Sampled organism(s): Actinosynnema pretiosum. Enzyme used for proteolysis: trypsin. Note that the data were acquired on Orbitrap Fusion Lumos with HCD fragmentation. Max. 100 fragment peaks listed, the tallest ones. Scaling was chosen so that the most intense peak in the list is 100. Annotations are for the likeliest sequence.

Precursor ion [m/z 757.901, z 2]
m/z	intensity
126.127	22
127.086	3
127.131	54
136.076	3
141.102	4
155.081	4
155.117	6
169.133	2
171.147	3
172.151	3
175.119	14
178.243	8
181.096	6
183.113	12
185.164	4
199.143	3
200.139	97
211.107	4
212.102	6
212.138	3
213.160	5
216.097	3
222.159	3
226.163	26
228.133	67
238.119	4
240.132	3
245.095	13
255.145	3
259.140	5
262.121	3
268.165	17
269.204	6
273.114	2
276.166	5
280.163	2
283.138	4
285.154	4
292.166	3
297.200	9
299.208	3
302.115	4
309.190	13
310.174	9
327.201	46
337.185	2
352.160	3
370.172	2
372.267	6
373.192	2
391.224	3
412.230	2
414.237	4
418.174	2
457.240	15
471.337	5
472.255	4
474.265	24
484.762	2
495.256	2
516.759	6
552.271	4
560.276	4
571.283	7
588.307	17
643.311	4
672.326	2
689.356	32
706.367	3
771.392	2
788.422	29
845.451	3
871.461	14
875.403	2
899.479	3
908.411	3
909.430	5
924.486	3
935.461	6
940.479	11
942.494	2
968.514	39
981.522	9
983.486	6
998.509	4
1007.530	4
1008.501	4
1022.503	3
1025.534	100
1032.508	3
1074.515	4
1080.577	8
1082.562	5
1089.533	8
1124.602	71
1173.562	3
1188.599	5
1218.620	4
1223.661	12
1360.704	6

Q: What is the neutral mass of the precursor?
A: 1513.787 Da, the result of (m/z minus 1.00728) times 2.

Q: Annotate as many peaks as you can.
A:
* 1025.534 = y10-CH4SO
* 200.139 = a2
* 1124.602 = y11-CH4SO
* 228.133 = b2
* 327.201 = b3
* 968.514 = y9-CH4SO
* 689.356 = y6
* 788.422 = y7
* 474.265 = y4
* 588.307 = y5
* 457.240 = y4-NH3
* 871.461 = y8-CH4SO
* 175.119 = y1
* 309.190 = b3-H2O
* 310.174 = b3-NH3
* 1089.533 = y10
* 571.283 = y5-NH3
* 516.759 = y9 2+
* 935.461 = y8
* 1188.599 = y11
* 276.166 = y2
* 259.140 = y2-NH3
* 211.107 = b2-NH3
* 302.115 = GPM[+15.9949] internal
* 299.208 = a3
* 1032.508 = y9
* 484.762 = y9-CH4SO 2+
* 771.392 = y7-NH3
* 672.326 = y6-NH3

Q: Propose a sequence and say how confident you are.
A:
* NLVVGPM[+15.9949]VTNPTTR - very high

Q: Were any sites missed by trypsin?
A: No site was missed.

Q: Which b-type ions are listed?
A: b2 and b3.

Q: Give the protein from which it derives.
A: TIGR03842 family LLM class F420-dependent oxidoreductase (KCV87_09515, A0AA45R7K7), residues 56 to 69.